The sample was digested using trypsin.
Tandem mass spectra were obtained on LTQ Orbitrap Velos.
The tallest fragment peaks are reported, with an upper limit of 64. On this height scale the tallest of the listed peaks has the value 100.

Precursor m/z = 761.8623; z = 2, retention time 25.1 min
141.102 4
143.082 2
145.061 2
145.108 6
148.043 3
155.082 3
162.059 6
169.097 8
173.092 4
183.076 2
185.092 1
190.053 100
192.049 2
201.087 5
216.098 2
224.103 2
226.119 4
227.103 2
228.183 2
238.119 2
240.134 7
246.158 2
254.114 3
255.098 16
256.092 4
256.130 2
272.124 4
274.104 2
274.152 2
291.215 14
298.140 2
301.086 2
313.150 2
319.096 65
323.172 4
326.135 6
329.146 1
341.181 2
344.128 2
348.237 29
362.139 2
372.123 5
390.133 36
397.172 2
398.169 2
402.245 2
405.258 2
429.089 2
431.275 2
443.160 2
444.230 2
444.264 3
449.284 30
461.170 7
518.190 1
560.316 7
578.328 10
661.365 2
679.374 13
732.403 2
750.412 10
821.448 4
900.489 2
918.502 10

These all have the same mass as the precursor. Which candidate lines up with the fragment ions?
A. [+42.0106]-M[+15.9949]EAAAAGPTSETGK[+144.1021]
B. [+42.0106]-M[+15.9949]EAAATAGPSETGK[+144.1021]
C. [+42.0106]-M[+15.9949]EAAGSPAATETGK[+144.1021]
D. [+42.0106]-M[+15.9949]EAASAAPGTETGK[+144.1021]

Candidate C.

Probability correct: 0.99
Fragment ions: {"291.215": "y1", "348.237": "y2", "449.284": "y3", "578.328": "y4", "679.374": "y5", "750.412": "y6", "821.448": "y7", "918.502": "y8", "190.053": "b1", "319.096": "b2", "390.133": "b3", "461.170": "b4", "518.190": "b5", "431.275": "y3-18", "560.316": "y4-18", "661.365": "y5-18", "732.403": "y6-18", "900.489": "y8-18", "255.098": "b2-64", "301.086": "b2-18", "326.135": "b3-64", "372.123": "b3-18", "397.172": "b4-64", "443.160": "b4-18", "162.059": "a1", "362.139": "a3", "141.102": "int. PA-28", "143.082": "int. AA", "145.061": "int. GS", "155.082": "int. AT-18", "169.097": "int. PA", "173.092": "int. AT", "183.076": "int. EA-18", "185.092": "int. SP", "201.087": "int. EA", "216.098": "int. AGS", "238.119": "int. SPA-18", "240.134": "int. PAA", "254.114": "int. EAA-18", "256.130": "int. SPA", "272.124": "int. EAA", "313.150": "int. AGSP", "329.146": "int. EAAG", "341.181": "int. PAAT", "145.108": "tag ion"}